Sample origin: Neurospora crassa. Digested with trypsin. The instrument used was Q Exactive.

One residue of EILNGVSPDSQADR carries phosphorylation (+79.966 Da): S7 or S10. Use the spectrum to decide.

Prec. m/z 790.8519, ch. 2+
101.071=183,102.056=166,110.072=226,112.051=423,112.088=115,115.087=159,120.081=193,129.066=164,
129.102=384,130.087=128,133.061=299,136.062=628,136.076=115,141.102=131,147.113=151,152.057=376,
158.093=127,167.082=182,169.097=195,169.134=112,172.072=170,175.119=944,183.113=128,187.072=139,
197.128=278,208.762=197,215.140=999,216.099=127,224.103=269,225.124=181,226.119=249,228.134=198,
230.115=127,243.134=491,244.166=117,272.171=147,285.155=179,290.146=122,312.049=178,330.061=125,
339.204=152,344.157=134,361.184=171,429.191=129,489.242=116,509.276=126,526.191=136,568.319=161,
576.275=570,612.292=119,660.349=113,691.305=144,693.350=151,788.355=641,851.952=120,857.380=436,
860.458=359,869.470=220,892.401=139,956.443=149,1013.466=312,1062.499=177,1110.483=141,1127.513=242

With the modification at S7, the peptide reads EILNGVS[Phospho]PDSQADR. Looking at y5 at 576.275, y6 at 691.305 and y7 at 788.355, the match is with S7, not with S10.

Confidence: high
Labelled peaks: 175.119 (y1 +R), 290.146 (y2 +D), 361.184 (y3 +A), 489.242 (y4 +Q), 576.275 (y5 +S), 691.305 (y6 +D), 788.355 (y7 +P), 243.134 (b2 +EI), 158.093 (y1-NH3), 344.157 (y3-NH3), 857.380 (y8-H3PO4), 429.191 (y8-H3PO4²⁺), 956.443 (y9-H3PO4), 1013.466 (y10-H3PO4), 1127.513 (y11-H3PO4), 225.124 (b2-H2O), 509.276 (b5-H2O), 102.056 (a1), 215.140 (a2), 172.072 (internal-NG), 187.072 (internal-AD), 216.099 (internal-SQ), 228.134 (internal-LN), 285.155 (internal-LNG), 101.071 (Imm-Q), 112.088 (Imm-R-NH3)